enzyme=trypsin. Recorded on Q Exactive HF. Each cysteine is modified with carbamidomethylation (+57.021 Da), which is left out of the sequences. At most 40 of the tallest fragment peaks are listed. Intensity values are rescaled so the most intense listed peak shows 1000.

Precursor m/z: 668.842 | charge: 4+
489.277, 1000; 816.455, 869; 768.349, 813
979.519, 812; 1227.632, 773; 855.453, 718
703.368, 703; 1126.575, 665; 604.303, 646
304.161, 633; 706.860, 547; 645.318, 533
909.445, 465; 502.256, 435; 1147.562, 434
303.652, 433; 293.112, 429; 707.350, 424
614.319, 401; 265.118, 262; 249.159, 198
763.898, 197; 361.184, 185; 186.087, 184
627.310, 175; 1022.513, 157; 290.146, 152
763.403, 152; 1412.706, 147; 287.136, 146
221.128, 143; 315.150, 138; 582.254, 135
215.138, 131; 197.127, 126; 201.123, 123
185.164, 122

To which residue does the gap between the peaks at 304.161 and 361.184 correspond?
The interval measures 57.023 and matches glycine (G), residue mass 57.021.

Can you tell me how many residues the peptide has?
A total of 23 residues.

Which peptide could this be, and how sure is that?
AKETQSPIYELGQTFYLVDKGER (confidence 0.99)

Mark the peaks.
GQ internal = 186.09, YE-CO internal = 265.12, y2-NH3 = 287.14, YE internal = 293.11, y2 = 304.16, y3 = 361.18, y4 = 489.28, y5 = 604.30, y10(2+) = 614.32, b6-H2O = 627.31, b6 = 645.32, y6 = 703.37, y12(2+) = 706.86, y13(2+) = 763.40, y13(2+) iso1 = 763.90, y7 = 816.46, b8 = 855.45, y15(2+) = 909.45, y8 = 979.52, y9 = 1126.58, b10 = 1147.56, y10 = 1227.63, y12 = 1412.71

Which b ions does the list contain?
b6, b8 and b10.

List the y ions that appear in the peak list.
y2, y3, y4, y5, y6, y7, y8, y9, y10, y12, y13 and y15.